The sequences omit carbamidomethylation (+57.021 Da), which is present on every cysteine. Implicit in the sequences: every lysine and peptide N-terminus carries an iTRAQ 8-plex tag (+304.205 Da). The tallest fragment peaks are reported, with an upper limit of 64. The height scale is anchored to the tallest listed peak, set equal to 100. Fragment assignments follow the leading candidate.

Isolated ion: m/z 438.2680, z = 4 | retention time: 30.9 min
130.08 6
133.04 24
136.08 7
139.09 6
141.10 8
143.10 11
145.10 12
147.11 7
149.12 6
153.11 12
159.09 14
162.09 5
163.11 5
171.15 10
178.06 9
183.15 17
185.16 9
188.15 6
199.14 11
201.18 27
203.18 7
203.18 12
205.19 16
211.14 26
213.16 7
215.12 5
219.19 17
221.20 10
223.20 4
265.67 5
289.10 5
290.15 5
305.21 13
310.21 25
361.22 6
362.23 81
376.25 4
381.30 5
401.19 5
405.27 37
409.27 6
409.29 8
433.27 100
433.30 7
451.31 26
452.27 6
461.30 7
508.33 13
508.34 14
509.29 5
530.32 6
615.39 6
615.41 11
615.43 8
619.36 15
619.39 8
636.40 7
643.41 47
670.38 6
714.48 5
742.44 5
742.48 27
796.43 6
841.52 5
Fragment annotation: imm(C(cam)) (133.04); int(VV-CO) (171.15); int(PL-CO) (183.15); int(LV-CO) (185.16); int(VV) (199.14); int(PL) (211.14); int(LV) (213.16); int(CQ) (289.10); intact tag (305.21); int(PLV) (310.21); b1 (362.23); a2 (405.27); b2 (433.27); y1 (451.31); y2 (508.34); b3 (530.32); a4 (615.41); y3-NH3 (619.36); y3 (636.40); b4 (643.41); b5 (742.48); y4 (796.43)
Matches:
  GAPLVVICQGK (very strong)
Calculated mass: 1749.0432 Da; Precursor error: -0.2 ppm; Matched intensity: 61%; Cleavages seen: 9 of 10; Protein: Amidohydrolase-related domain-containing protein (DPYSL3, A0ABI7Z0G8); Location: 558-568; Species: Felis catus; Neutral mass: 1749.043 Da; Residues the ladder does not order: V6-I7

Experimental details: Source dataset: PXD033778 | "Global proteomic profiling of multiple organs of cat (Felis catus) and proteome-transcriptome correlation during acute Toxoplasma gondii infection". Sample origin: Felis catus. Conditions of this sample: time: 7 days post-infection. Proteolysis: trypsin. Acquisition instrument: TripleTOF 5600.